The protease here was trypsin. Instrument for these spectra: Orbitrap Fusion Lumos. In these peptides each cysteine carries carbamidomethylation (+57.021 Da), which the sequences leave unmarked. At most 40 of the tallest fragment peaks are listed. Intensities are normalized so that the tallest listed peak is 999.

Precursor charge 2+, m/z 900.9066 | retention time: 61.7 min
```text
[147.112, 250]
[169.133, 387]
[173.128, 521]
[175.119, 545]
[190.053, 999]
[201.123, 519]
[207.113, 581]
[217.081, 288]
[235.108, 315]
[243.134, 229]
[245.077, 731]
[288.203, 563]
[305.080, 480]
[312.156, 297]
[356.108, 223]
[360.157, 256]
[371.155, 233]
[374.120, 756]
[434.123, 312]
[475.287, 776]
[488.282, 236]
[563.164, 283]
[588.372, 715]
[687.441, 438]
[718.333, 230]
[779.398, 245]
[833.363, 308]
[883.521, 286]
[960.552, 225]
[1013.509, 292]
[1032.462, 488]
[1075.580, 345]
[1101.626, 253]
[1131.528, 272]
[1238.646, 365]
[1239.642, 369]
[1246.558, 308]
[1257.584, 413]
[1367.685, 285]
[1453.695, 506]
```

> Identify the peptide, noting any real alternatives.
[Acetyl]-M[Oxidation]DEEYDCIVLGTGLK
Match confidence: secure, 99%
Runners-up: none

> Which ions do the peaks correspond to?
m/z 190.053: b1
m/z 475.287: y5
m/z 374.120: internal-DEE
m/z 588.372: y6
m/z 305.080: b2
m/z 687.441: y7
m/z 1239.642: y11 iso1
m/z 1238.646: y11
m/z 1075.580: y10
m/z 434.123: b3
m/z 1367.685: y12
m/z 563.164: b4
m/z 147.112: y1
m/z 960.552: y9
m/z 356.108: internal-DEE-H2O

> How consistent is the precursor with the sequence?
The calculated m/z comes out at 900.9052, for an error of +1.6 ppm.

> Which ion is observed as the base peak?
The ion b1 accounts for m/z 190.053: the first residue (M), charge 1+.

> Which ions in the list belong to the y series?
y1, y5, y6, y7, y9, y10, y11 and y12.